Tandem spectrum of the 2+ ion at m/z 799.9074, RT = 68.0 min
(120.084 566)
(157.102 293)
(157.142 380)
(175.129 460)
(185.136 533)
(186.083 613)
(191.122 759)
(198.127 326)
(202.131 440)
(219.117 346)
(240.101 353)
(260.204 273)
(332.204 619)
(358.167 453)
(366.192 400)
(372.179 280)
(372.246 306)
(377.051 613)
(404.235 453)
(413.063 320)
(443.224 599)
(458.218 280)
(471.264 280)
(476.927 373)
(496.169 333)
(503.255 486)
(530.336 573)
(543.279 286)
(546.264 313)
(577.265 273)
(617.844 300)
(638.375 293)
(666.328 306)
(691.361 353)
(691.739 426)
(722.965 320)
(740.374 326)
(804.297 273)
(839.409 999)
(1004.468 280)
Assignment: ALFAEEVTGNQYTR [weak, 60%]
Observed mass: 1597.800 Da
Fragment ions: 839.409 [y_7] | 332.204 [b_3] | 185.136 [b_2]

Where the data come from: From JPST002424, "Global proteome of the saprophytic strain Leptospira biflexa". Conditions of this sample: organism: Leptospira biflexa; strain: serovar Patoc strain Patoc 1 (Paris); fraction: gel section 9. The enzyme used for digestion was trypsin. Measured on Q Exactive.